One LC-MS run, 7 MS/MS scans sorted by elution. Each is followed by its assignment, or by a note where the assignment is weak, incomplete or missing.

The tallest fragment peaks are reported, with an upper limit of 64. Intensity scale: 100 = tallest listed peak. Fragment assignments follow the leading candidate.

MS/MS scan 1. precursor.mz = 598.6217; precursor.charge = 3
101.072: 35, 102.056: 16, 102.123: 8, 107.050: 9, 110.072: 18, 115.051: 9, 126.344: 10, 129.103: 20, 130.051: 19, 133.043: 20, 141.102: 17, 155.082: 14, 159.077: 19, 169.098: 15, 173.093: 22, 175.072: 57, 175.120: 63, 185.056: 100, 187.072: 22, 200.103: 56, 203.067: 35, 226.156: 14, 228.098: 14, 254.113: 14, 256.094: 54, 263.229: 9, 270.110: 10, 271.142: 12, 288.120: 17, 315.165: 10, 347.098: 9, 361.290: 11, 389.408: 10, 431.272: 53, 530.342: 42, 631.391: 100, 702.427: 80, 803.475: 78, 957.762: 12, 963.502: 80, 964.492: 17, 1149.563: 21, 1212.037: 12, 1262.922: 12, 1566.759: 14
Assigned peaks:
175.120,y1
431.272,y3
530.342,y4
631.391,y5
702.427,y6
803.475,y7
963.502,y8
1149.563,y10
203.067,b2
185.056,b2-H2O
256.094,b3-H2O
175.072,a2
155.082,int. AT-H2O
159.077,int. SA
173.093,int. AT
187.072,int. GE
200.103,int. AQ
270.110,int. TGE-H2O
271.142,int. AQA
288.120,int. TGE
101.072,imm. Q
102.056,imm. E
133.043,imm. C(cam)
Peptide call: DSAQAATGEC(cam)TATVAK(cam)R
Certainty: 0.75
Neutral mass: 1792.843 Da

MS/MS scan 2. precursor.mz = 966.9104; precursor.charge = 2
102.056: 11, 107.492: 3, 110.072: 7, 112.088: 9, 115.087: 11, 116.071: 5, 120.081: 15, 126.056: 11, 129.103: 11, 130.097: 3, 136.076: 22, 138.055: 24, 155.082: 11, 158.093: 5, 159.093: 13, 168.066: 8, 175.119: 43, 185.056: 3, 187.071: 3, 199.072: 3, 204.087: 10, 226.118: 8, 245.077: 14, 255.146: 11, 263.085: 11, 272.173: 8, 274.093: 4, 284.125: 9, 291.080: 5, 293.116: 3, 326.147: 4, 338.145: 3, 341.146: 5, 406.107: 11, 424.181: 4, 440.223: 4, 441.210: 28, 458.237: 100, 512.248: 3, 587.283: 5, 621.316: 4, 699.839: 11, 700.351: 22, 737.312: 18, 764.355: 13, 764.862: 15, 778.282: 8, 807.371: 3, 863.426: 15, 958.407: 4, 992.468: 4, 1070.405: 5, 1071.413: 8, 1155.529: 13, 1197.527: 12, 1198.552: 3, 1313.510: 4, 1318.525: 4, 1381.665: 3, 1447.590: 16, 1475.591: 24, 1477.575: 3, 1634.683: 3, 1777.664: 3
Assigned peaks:
175.119,y1
458.237,y4
587.283,y5
863.426,y7
992.468,y8
1155.529,y9
699.839,y11^2
764.355,y12^2
291.080,b2
406.107,b3
778.282,b6
1070.405,b8
1475.591,b11
158.093,y1-NH3
440.223,y4-H2O
441.210,y4-NH3
263.085,a2
1447.590,a11
958.407,precursor-NH3^2
155.082,int. PG
187.071,int. GE
245.077,int. DE
284.125,int. EPG
293.116,int. YE
102.056,imm. E
112.088,imm. R-NH3
120.081,imm. F
136.076,imm. Y
764.862,y12^2+i
Peptide call: C(pyrocam)FDESRYEYLEPGER
Certainty: 0.75
Neutral mass: 1931.806 Da

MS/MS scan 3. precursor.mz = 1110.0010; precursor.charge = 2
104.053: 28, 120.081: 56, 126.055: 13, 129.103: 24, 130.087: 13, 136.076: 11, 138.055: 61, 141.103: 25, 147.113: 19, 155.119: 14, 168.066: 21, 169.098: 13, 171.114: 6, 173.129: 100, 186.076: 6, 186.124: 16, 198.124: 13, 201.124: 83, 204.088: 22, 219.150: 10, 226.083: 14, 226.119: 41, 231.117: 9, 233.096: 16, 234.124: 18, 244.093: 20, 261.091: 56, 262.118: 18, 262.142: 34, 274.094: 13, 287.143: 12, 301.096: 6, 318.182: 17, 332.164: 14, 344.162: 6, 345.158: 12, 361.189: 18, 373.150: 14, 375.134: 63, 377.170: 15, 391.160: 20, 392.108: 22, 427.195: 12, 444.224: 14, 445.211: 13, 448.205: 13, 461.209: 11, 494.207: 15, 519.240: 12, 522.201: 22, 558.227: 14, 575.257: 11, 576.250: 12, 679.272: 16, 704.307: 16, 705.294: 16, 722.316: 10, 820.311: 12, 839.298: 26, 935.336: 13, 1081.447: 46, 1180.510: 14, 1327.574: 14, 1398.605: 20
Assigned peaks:
147.113,y1
262.142,y2
377.170,y3
448.205,y4
519.240,y5
679.272,y6
839.298,y7
1081.447,y9
1180.510,y10
1327.574,y11
1398.605,y12
201.124,b2
332.164,b3
461.209,b4
575.257,b5
722.316,b6
129.103,y1-H2O
130.087,y1-NH3
558.227,b5-NH3
704.307,b6-H2O
705.294,b6-NH3
173.129,a2
171.114,int. VA
226.083,int. EN-H2O
231.117,int. VM
233.096,int. ME-CO
234.124,int. NF-CO
244.093,int. EN
261.091,int. ME
262.118,int. NF
318.182,int. FVA
361.189,int. NFV
373.150,int. ENF-H2O
375.134,int. MEN
391.160,int. ENF
392.108,int. C(cam)C(cam)A
522.201,int. MENF
104.053,imm. M
120.081,imm. F
Peptide call: TVMENFVAFVGK(cam)C(cam)C(cam)AADDK
Certainty: 0.75
Neutral mass: 2217.987 Da

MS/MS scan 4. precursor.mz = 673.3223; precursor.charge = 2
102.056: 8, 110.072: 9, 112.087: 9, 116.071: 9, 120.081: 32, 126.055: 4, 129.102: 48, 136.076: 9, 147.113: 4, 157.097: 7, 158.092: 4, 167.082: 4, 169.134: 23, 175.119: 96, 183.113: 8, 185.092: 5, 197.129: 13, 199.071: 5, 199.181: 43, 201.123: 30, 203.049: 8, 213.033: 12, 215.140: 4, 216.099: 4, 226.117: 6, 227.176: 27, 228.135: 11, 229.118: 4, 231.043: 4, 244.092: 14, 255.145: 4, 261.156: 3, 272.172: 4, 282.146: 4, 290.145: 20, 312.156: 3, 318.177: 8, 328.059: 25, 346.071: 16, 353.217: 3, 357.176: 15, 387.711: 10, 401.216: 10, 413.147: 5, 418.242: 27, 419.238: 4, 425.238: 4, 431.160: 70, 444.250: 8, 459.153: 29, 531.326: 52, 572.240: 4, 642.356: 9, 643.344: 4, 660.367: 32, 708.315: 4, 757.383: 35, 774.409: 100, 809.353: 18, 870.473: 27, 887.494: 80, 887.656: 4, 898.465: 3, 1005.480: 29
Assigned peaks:
175.119,y1
290.145,y2
418.242,y3
531.326,y4
660.367,y5
774.409,y6
387.711,y6^2
887.494,y7
444.250,y7^2
231.043,b2
346.071,b3
459.153,b4
572.240,b5
158.092,y1-NH3
401.216,y3-NH3
642.356,y5-H2O
643.344,y5-NH3
757.383,y6-NH3
870.473,y7-NH3
213.033,b2-H2O
328.059,b3-H2O
203.049,a2
431.160,a4
199.181,int. IL-CO
201.123,int. DI-CO
216.099,int. NE-CO
227.176,int. IL
228.135,int. LN
229.118,int. DI
244.092,int. NE
357.176,int. LNE
102.056,imm. E
112.087,imm. R-NH3
Peptide call: C(pyrocam)SDILNEIKDR
Certainty: 0.75
Neutral mass: 1344.630 Da

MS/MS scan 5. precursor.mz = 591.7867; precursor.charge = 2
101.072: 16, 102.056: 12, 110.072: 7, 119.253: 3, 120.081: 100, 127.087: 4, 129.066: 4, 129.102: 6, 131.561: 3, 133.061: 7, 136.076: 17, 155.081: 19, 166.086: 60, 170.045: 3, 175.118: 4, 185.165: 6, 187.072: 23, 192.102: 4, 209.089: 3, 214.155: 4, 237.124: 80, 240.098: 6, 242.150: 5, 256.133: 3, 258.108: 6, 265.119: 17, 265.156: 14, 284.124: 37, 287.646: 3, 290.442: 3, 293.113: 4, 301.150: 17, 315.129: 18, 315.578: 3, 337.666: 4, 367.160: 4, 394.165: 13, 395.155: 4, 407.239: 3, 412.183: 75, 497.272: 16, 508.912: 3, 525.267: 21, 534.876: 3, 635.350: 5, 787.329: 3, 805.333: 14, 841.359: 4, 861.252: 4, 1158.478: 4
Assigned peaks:
166.086,y1
265.156,y2
635.350,y5
265.119,b2
394.165,b3
805.333,b7
787.329,b7-H2O
237.124,a2
127.087,int. PG-CO
155.081,int. PG
187.072,int. GE
214.155,int. QI-CO
240.098,int. EQ-H2O
242.150,int. QI
258.108,int. EQ
284.124,int. EPG
293.113,int. YE
315.129,int. GEQ
412.183,int. PGEQ
525.267,int. PGEQI
101.072,imm. Q
102.056,imm. E
120.081,imm. F
136.076,imm. Y
Peptide call: TYEPGEQIVF
Certainty: 0.99
Monoisotopic mass: 1181.5605 Da; Mass error: -1.4 ppm; Share of listed intensity explained: 82%; Cleavages seen: 6 of 9; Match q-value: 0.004; Neutral mass: 1181.559 Da; Residues the ladder does not order: T1-Y2, P4-G5, E6-Q7

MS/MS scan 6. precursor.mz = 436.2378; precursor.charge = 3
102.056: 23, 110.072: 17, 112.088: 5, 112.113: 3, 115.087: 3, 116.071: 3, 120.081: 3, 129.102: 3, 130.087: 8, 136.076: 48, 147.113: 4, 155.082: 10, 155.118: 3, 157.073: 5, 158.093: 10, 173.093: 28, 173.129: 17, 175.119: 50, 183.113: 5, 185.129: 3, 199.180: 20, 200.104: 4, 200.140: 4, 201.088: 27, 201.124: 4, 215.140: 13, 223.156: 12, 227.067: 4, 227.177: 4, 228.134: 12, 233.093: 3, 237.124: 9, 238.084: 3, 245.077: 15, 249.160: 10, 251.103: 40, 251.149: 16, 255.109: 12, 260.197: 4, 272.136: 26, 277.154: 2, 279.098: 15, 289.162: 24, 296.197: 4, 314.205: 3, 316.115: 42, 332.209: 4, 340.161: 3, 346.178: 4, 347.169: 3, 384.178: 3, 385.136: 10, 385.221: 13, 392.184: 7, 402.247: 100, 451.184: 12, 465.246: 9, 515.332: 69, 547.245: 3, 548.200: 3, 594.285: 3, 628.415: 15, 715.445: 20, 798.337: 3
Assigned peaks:
175.119,y1
289.162,y2
402.247,y3
515.332,y4
628.415,y5
715.445,y6
201.088,b2
316.115,b3
158.093,y1-NH3
272.136,y2-NH3
385.221,y3-NH3
173.093,a2
173.129,int. LS-CO
183.113,int. LS-H2O
199.180,int. LI-CO
200.140,int. LN-CO
201.124,int. LS
227.067,int. ED-H2O
227.177,int. LI
228.134,int. LN
245.077,int. ED
249.160,int. YL-CO
251.103,int. DY-CO
277.154,int. YL
279.098,int. DY
296.197,int. LSL-H2O
314.205,int. LSL
392.184,int. DYL
102.056,imm. E
112.088,imm. R-NH3
136.076,imm. Y
Peptide call: AEDYLSLILNR
Certainty: 0.99
Monoisotopic mass: 1305.6929 Da; Mass error: -1.0 ppm; Share of listed intensity explained: 77%; Cleavages seen: 8 of 10; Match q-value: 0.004; Neutral mass: 1305.692 Da; Residues the ladder does not order: A1-E2, Y4-L5

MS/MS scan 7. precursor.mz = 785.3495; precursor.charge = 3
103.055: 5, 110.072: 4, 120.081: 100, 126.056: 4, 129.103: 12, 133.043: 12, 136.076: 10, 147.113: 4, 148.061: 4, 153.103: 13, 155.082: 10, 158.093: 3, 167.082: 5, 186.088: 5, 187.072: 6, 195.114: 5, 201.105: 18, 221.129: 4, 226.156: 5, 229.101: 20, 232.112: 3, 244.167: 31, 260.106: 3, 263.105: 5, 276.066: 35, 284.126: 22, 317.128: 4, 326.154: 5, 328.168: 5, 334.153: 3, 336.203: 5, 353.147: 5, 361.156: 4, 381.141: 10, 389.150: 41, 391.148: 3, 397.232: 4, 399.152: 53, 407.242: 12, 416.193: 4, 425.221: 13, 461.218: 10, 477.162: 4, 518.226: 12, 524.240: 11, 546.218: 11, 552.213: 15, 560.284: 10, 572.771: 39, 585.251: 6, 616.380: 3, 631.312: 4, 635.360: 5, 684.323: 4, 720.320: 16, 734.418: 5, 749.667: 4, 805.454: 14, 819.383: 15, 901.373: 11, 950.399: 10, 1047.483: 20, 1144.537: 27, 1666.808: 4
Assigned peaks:
147.113,y1
244.167,y2
461.218,y4
560.284,y5
720.320,y6
819.383,y7
1047.483,y9
524.240,y9^2
1144.537,y10
572.771,y10^2
276.066,b2
389.150,b3
552.213,b4
129.103,y1-H2O
226.156,y2-H2O
133.043,a1
361.156,a3
155.082,int. PG
187.072,int. GE
195.114,int. PP
201.105,int. PM-CO
229.101,int. PM
232.112,int. VC(cam)-CO
260.106,int. VC(cam)
263.105,int. DF
284.126,int. PGE
317.128,int. C(cam)VG
326.154,int. PPM
328.168,int. PMV
391.148,int. MVC(cam)
399.152,int. PGED
425.221,int. PPMV
477.162,int. C(cam)VGC(cam)
546.218,int. PGEDF
585.251,int. PPMVC(cam)
684.323,int. PPMVC(cam)V
120.081,imm. F
136.076,imm. Y
Peptide call: C(cam)DLYPGEDFLPPMVC(cam)VGC(cam)PK
Certainty: 0.99
Monoisotopic mass: 2353.0251 Da; Mass error: +0.7 ppm; Share of listed intensity explained: 79%; Cleavages seen: 11 of 19; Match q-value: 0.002; Neutral mass: 2353.027 Da; Residues the ladder does not order: C1-D2, P5-L10, P12-M13, G17-C18

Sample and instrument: The digest was prepared with trypsin. The instrument was Q Exactive, and the fragmentation method was HCD.